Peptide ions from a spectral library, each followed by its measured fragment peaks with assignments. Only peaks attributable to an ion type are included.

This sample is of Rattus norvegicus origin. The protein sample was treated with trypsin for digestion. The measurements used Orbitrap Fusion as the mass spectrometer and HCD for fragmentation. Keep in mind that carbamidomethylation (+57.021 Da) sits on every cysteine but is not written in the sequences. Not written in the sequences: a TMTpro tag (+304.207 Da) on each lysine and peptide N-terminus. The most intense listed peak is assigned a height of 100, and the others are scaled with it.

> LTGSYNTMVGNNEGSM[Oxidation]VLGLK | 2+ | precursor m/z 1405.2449
picco 305.215: 30 = whole tag
picco 390.304: 26 = a_1
picco 418.299: 48 = b_1
picco 451.320: 90 = y_1
picco 519.346: 37 = b_2
picco 564.404: 32 = y_2
picco 576.368: 24 = b_3
picco 621.425: 100 = y_3
picco 635.403: 11 = a_4
picco 663.399: 36 = b_4
picco 734.509: 45 = y_4
picco 798.469: 16 = a_5
picco 826.460: 17 = b_5
picco 833.579: 14 = y_5
picco 940.506: 30 = b_6
picco 1003.645: 8 = y_7-CH4SO
picco 1013.561: 8 = a_7
picco 1023.543: 16 = b_7-H2O
picco 1041.554: 31 = b_7
picco 1060.667: 14 = y_8-CH4SO
picco 1124.664: 9 = y_8
picco 1172.592: 28 = b_8
picco 1243.670: 9 = a_9
picco 1271.664: 20 = b_9
picco 1396.724: 9 = prec-NH3(2+)
Estimated confidence: very high, 99%

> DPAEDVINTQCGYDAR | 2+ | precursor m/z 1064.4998
picco 158.092: 3 = y_1-NH3
picco 175.119: 16 = y_1
picco 229.129: 4 = y_2-NH3
picco 246.156: 67 = y_2
picco 298.140: 3 = int(PAE)
picco 305.215: 9 = whole tag
picco 381.123: 3 = int(CGY)
picco 413.167: 10 = int(PAED)
picco 420.241: 100 = b_1
picco 496.148: 4 = int(CGYD)
picco 512.234: 4 = int(PAEDV)
picco 581.268: 8 = y_5
picco 588.331: 3 = b_3
picco 717.375: 3 = b_4
picco 832.400: 16 = b_5
picco 869.352: 4 = y_7
picco 931.468: 10 = b_6
picco 970.406: 4 = y_8
picco 971.406: 4 = y_8 13C
picco 1044.555: 4 = b_7
picco 1084.445: 4 = y_9
picco 1085.449: 5 = y_9 13C
picco 1197.525: 3 = y_10
picco 1296.598: 10 = y_11
picco 1297.600: 15 = y_11 13C
picco 1708.758: 7 = y_15
Estimated confidence: very high, 99%

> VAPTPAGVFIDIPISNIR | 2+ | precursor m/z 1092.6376
picco 120.081: 3 = imm F
picco 158.092: 3 = y_1-NH3
picco 175.119: 9 = y_1
picco 183.149: 3 = int(IP-CO)
picco 199.107: 3 = int(PT)
picco 211.144: 2 = int(IP)
picco 226.118: 7 = int(PAG)
picco 288.202: 3 = y_2
picco 305.214: 29 = whole tag
picco 325.187: 6 = int(PAGV)
picco 376.288: 40 = a_1
picco 385.219: 3 = y_3-NH3
picco 402.245: 3 = y_3
picco 404.282: 100 = b_1
picco 412.219: 4 = int(PISN)
picco 447.324: 8 = a_2
picco 472.254: 5 = y_4-NH3
picco 475.319: 64 = b_2
picco 489.278: 4 = y_4
picco 572.373: 4 = b_3
picco 645.424: 6 = a_4
picco 673.420: 17 = b_4
picco 682.388: 7 = y_6-NH3
picco 699.414: 21 = y_6
picco 794.488: 3 = y_7-H2O
picco 812.498: 71 = y_7
picco 841.510: 4 = b_6
picco 898.531: 5 = b_7
picco 927.526: 7 = y_8
picco 1040.611: 3 = y_9
picco 1041.609: 3 = y_9 13C
picco 1187.677: 3 = y_10
picco 1343.771: 3 = y_12
picco 1344.772: 5 = y_12 13C
picco 1511.855: 7 = y_14
picco 1709.957: 6 = y_16
Estimated confidence: very high, 99%

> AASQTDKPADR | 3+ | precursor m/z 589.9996
picco 157.108: 5 = y_1-H2O
picco 158.092: 10 = y_1-NH3
picco 175.119: 100 = y_1
picco 273.119: 6 = y_2-NH3
picco 305.214: 26 = whole tag
picco 348.257: 11 = a_1
picco 376.252: 30 = b_1
picco 441.210: 10 = y_4-NH3
picco 445.772: 53 = y_5(2+)
picco 447.289: 19 = b_2
picco 458.236: 43 = y_4
picco 534.320: 13 = b_3
picco 655.881: 15 = b_7(2+)
picco 661.355: 4 = y_9(2+)
picco 662.379: 8 = b_4
picco 696.873: 6 = y_10(2+)
picco 716.426: 5 = int(DKPA)
picco 878.454: 31 = b_6
picco 890.538: 13 = y_5
picco 1106.612: 5 = y_7
picco 1321.704: 6 = y_9
Estimated confidence: very high, 99%